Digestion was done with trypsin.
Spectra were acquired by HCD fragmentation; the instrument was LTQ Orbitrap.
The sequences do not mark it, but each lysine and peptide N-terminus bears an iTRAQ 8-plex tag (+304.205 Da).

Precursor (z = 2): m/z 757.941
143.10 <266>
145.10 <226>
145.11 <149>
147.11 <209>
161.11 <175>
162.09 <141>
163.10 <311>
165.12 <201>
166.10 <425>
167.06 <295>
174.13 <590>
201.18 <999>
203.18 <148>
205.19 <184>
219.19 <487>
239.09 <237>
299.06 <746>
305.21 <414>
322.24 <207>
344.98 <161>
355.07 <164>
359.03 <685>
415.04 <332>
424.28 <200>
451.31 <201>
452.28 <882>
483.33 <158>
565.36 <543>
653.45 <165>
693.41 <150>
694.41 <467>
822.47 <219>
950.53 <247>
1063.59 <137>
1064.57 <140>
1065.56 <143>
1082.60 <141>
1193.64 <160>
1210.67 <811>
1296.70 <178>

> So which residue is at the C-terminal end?
Lysine, symbol K.

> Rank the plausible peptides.
FLEQQNK
Match probability: 98%

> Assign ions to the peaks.
whole tag = 305.21; a1 = 424.28; y1 = 451.31; b1 = 452.28; b2 = 565.36; y3 = 693.41; b3 = 694.41; b4 = 822.47; b5 = 950.53; y6 = 1063.59; b6 = 1064.57

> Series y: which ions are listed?
y1, y3 and y6.

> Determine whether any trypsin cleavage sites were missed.
No.

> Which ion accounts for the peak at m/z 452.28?
m/z 452.28 is b1: the first residue (F), charge 1+.

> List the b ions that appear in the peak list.
b1, b2, b3, b4, b5 and b6.